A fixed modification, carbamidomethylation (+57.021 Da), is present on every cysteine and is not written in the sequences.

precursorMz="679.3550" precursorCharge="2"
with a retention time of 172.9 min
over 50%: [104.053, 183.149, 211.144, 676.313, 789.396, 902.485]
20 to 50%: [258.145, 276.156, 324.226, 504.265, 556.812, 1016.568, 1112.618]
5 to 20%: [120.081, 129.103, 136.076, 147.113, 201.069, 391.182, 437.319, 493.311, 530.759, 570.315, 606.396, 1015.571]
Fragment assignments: 104.053 [imm M]; 129.103 [y1-18]; 147.113 [y1]; 183.149 [internal-PL-28]; 211.144 [internal-PL]; 258.145 [y2-18]; 276.156 [y2]; 324.226 [internal-PLL]; 391.182 [y3]; 504.265 [y4]; 556.812 [y10^2]; 676.313 [y6]; 789.396 [y7]; 902.485 [y8]; 1015.571 [y9]; 1016.568 [y9 13C]; 1112.618 [y10]
Proposed peptide: GGMPLLLGDLDEK
P(correct): 99%
Other candidates: none in contention
Modifications: none; Monoisotopic mass: 1356.6959 Da; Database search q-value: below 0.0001; Stretches of unproven order: G1-M3, G8-D9

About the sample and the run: Experimental condition: organism: Thalassiosira pseudonana; strain: CCMP1335; material: whole cells; treatment: zinc added (no cobalt); time: log phase; medium: EDTA-buffered trace metal seawater medium. Proteins were cut into peptides with trypsin. These spectra were measured on Q Exactive.